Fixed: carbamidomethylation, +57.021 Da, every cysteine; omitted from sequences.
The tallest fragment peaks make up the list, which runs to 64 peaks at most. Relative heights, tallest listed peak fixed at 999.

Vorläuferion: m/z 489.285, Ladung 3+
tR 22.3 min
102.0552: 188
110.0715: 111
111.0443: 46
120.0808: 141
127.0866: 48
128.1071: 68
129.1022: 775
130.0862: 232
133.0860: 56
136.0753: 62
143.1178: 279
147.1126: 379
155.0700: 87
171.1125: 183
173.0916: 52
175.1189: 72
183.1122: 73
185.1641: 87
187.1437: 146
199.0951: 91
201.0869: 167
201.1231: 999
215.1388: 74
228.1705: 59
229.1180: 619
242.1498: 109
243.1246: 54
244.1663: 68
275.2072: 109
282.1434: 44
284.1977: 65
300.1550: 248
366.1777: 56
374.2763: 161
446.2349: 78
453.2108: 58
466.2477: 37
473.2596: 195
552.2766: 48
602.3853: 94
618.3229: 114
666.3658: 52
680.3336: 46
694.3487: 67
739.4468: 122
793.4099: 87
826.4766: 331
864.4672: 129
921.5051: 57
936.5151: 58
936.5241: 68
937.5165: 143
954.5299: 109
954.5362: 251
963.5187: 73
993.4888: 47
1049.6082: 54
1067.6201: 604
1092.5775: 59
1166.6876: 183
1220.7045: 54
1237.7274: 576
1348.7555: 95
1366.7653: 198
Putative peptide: VEAVIQSHLDVKK
Chance of being right: 0.99
Mods: none
Molecular formula: C65H112N18O20
Bonds covered: 11 of 12
Taxon: Homo sapiens
Peptide ends: one end was not made by the enzyme
Labelled peaks:
- 102.0552: immonium E
- 110.0715: immonium H
- 129.1022: y1-H2O
- 130.0862: y1-NH3
- 143.1178: internal AV-CO
- 147.1126: y1
- 171.1125: internal AV
- 173.0916: internal EA-CO
- 201.0869: internal EA
- 201.1231: a2
- 228.1705: internal VK
- 229.1180: b2
- 242.1498: internal IQ
- 275.2072: y2
- 282.1434: b3-H2O
- 284.1977: internal AVI
- 300.1550: b3
- 366.1777: internal HLD
- 374.2763: y3
- 453.2108: internal SHLD
- 602.3853: y5
- 739.4468: y6
- 826.4766: y7
- 936.5241: y8-H2O
- 937.5165: y8-NH3
- 954.5362: y8
- 1049.6082: y9-H2O
- 1067.6201: y9
- 1166.6876: y10
- 1220.7045: y11-NH3
- 1237.7274: y11
- 1348.7555: y12-H2O
- 1366.7653: y12

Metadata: Taxonomy: Homo sapiens. Cleavage enzyme: trypsin. The mass spectrometer used was Q Exactive, with HCD as the fragmentation method.